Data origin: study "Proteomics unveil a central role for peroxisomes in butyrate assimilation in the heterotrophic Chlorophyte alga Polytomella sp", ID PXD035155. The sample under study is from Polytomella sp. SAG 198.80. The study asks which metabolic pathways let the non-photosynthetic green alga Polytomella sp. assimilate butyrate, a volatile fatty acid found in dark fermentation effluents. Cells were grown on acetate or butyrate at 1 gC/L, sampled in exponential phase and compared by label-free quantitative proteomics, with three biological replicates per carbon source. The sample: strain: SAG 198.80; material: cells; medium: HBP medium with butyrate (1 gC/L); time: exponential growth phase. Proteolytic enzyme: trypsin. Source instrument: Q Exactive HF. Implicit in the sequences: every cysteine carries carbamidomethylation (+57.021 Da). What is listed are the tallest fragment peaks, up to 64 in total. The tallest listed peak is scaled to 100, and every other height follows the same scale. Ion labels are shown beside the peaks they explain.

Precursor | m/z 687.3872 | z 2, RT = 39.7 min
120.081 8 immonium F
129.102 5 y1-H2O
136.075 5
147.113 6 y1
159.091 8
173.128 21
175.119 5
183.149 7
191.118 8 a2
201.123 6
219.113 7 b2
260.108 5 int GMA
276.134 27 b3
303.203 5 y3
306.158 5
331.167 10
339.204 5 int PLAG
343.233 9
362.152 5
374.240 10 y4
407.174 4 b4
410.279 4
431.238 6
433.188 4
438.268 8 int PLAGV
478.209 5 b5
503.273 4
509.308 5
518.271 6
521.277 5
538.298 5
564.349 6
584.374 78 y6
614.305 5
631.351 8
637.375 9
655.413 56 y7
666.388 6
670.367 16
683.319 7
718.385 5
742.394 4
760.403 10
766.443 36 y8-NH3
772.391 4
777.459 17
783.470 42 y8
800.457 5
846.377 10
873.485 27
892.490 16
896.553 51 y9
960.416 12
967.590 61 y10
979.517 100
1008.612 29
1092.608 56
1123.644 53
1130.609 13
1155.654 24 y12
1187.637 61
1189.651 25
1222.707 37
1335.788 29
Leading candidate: AFGMAIQAPLAGVK, probability 99%
Monoisotopic mass: 1372.7537 Da | Bonds covered: 10 of 13 | Observed mass: 1372.760 Da | Residues whose order the peaks leave open: A1-F2, P9-L10, G12-V13
Probably co-isolated: SLGSDYTLVDGERLPLPVK [z=3] - b2 201.123, y3 343.233, y9 1008.612, y10 1123.644, y11 1222.707, y12 1335.788